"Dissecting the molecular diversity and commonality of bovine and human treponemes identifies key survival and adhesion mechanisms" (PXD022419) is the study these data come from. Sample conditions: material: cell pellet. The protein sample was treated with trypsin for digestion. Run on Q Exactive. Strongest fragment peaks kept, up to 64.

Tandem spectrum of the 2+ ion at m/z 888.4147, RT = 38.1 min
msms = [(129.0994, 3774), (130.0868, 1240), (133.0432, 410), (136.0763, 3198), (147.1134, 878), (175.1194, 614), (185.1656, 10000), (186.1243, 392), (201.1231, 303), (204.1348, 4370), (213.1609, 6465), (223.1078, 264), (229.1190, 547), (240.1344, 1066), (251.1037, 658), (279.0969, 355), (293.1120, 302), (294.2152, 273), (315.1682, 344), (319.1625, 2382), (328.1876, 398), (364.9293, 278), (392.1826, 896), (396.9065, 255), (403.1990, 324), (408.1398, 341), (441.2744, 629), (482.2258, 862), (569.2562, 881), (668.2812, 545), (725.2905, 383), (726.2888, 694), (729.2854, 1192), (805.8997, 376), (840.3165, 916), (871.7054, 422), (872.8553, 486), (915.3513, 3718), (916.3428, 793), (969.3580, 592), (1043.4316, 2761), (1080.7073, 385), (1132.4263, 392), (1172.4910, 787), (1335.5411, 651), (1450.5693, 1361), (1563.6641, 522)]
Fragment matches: {"147.1134": "y_1", "204.1348": "y_2", "319.1625": "y_3", "482.2258": "y_4", "569.2562": "y_5", "729.2854": "y_6", "915.3513": "y_8", "1172.4910": "y_10", "1335.5411": "y_11", "668.2812": "y_11++", "1450.5693": "y_12", "1563.6641": "y_13", "213.1609": "b_2", "441.2744": "b_4", "130.0868": "y_1-NH3", "186.1243": "y_2-H2O", "840.3165": "y_7-H2O", "185.1656": "a_2", "201.1231": "internal-ID-CO", "223.1078": "internal-SY-CO", "229.1190": "internal-ID", "251.1037": "internal-SY", "279.0969": "internal-DY", "293.1120": "internal-YE", "315.1682": "internal-EKG", "328.1876": "internal-VID", "392.1826": "internal-IDY", "408.1398": "internal-DYE", "133.0432": "immonium C(cam)", "136.0763": "immonium Y"}
Rank 1: LVIDYEKGEC[Carbamidomethyl]SYN[Deamidated]GK
Estimated confidence: 99%
Monoisotopic mass: 1774.8084 Da
Precursor error: +3.6 ppm
Intensity explained: 77%
Cleavages seen: 11 of 14
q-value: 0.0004
Observed mass: 1774.815 Da